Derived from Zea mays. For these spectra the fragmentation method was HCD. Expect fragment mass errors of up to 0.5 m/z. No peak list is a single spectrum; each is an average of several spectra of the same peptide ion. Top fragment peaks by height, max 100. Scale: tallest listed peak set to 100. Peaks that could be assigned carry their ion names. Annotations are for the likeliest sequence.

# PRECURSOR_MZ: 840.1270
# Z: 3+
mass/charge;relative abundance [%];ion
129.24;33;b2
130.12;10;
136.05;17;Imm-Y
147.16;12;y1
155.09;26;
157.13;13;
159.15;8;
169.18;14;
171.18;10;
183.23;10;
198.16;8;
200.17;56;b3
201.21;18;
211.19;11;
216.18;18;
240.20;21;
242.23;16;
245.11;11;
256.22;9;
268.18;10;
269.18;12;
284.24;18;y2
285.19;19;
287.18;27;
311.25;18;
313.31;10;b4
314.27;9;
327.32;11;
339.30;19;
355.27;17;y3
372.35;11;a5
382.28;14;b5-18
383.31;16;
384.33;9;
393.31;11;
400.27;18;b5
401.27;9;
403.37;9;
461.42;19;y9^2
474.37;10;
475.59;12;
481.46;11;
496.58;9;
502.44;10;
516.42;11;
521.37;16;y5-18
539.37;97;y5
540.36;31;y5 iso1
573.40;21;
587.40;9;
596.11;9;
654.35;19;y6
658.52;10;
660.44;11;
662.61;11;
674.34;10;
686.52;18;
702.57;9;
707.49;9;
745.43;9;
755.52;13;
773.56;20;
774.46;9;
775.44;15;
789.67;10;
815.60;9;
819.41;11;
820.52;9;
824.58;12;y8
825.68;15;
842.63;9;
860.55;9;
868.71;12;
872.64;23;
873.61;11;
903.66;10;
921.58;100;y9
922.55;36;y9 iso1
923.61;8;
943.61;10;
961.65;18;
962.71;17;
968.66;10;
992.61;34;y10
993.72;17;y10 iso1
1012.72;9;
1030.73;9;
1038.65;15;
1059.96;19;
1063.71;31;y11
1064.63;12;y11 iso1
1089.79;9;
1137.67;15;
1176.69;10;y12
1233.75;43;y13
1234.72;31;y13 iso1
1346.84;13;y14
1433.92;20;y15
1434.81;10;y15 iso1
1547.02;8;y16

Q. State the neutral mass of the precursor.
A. The value is 2517.359 Da, the product of (m/z − 1.00728) and 3.

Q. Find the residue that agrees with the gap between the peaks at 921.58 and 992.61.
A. Spacing 71.03 -> alanine (A), residue mass 71.04.

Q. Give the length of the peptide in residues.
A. 27 residues.

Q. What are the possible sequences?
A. GAALSPAAVYALSIGLAAPGIDPSAHK
Reliability: 99%

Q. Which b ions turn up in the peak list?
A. b2, b3, b4 and b5.

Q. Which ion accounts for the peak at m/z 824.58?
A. The signal at m/z 824.58 is annotated y8: the last 8 residues (GIDPSAHK), charge 1+.

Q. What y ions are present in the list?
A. y1, y2, y3, y5, y6, y8, y9, y10, y11, y12, y13, y14, y15 and y16.

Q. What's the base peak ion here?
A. Ion: y9. m/z: 921.58. Corresponds to the last 9 residues (PGIDPSAHK), charge 1+.